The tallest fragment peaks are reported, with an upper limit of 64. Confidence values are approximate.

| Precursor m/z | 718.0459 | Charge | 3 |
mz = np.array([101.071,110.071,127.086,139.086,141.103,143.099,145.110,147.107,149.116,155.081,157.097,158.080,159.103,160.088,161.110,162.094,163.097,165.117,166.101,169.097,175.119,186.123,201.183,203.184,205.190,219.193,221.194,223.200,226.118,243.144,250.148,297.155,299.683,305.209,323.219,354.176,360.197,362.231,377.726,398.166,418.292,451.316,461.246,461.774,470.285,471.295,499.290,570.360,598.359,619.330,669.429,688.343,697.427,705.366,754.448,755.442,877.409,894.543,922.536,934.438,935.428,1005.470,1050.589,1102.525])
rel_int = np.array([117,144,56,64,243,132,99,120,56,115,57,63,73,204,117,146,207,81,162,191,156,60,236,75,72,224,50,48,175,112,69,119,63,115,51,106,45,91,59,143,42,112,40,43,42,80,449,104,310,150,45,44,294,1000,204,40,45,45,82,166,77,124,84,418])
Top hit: [+304.2054]-GHVVGPAQPAGGDPFTGGAR
How sure: firm
Modifications: an iTRAQ 8-plex tag on the N-terminus
Monoisotopic mass: 2151.1128 Da
Matched intensity: 66%
Backbone bonds with an ion: 14 of 19
Precursor neutral mass: 2151.116 Da
Fragment ions:
| m/z | ion |
|---|---|
| 101.071 | immonium Q |
| 110.071 | immonium H |
| 127.086 | internal GP-CO |
| 141.103 | internal PA-CO |
| 155.081 | internal GP |
| 157.097 | internal VG |
| 169.097 | internal PA |
| 175.119 | y1+ |
| 226.118 | internal QP |
| 250.148 | b2++ |
| 297.155 | internal PAQ |
| 299.683 | b3++ |
| 305.209 | whole tag |
| 354.176 | internal GPAQ |
| 360.197 | y4+ |
| 362.231 | b1+ |
| 377.726 | b5++ |
| 398.166 | internal PAGGD |
| 461.246 | y5+ |
| 461.774 | b7++ |
| 471.295 | a2+ |
| 499.290 | b2+ |
| 570.360 | a3+ |
| 598.359 | b3+ |
| 669.429 | a4+ |
| 688.343 | y7-NH3+ |
| 697.427 | b4+ |
| 705.366 | y7+ |
| 754.448 | b5+ |
| 877.409 | y9+ |
| 894.543 | a7+ |
| 922.536 | b7+ |
| 934.438 | y10+ |
| 1005.470 | y11+ |
| 1050.589 | b8+ |
| 1102.525 | y12+ |

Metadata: Organism of origin: Acanthochromis polyacanthus. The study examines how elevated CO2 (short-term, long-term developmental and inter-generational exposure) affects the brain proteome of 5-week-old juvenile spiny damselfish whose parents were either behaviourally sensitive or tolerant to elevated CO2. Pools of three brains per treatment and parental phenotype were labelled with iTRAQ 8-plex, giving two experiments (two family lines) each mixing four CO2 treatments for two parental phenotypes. Recorded for this sample: material: whole brain; time: juvenile, 5 weeks old; extract: protein, tryptic peptides, SCX fractionated; mixed channels: control and elevated CO2 (short-term, long-term, inter-generational) for sensitive and tolerant parental phenotypes. Digestion: trypsin. Recorded on Q Exactive HF.